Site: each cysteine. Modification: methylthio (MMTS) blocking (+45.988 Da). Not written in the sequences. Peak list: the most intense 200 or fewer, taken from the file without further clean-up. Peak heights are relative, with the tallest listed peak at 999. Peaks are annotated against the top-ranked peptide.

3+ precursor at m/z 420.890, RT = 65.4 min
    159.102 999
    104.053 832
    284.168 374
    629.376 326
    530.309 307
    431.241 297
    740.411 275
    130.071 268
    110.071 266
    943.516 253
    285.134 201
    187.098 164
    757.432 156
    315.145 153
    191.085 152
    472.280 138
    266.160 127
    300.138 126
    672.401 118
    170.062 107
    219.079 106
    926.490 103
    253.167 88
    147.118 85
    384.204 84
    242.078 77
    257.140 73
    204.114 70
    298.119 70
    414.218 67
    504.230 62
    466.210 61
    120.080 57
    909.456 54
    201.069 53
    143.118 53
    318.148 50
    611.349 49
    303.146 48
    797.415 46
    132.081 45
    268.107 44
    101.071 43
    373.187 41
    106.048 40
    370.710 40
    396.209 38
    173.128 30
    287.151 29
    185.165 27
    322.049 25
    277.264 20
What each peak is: immonium Q at 101.071, immonium M at 104.053, immonium H at 110.071, immonium F at 120.080, a2 at 191.085, b2-H2O at 201.069, b2 at 219.079, int FH-CO at 257.140, y2-H2O at 266.160, y2 at 284.168, int FH at 285.134, int WQ-CO at 287.151, b3-H2O at 300.138, int WQ at 315.145, b3 at 318.148, y6-NH3^2 at 370.710, int SVW at 373.187, int VFH at 384.204, y3-NH3 at 414.218, y3 at 431.241, b4 at 504.230, y4 at 530.309, y5 at 629.376, y6-NH3 at 740.411, y6 at 757.432, y7-NH3 at 926.490, y7 at 943.516
Candidates:
  MSVWQVVFHK [99%]
Theoretical neutral mass: 1259.6485 Da | Intensity explained: 63% | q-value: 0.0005 | Neutral mass: 1259.648 Da | Peptide ends: one end was not made by the enzyme | Order not shown by the fragments: M1-S2, H9-K10

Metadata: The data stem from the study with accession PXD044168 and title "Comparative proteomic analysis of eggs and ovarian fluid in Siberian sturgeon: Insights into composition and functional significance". The sample was sourced from Acipenser baerii. The digest was prepared with trypsin. Mass spectrometer: Orbitrap Exploris 480.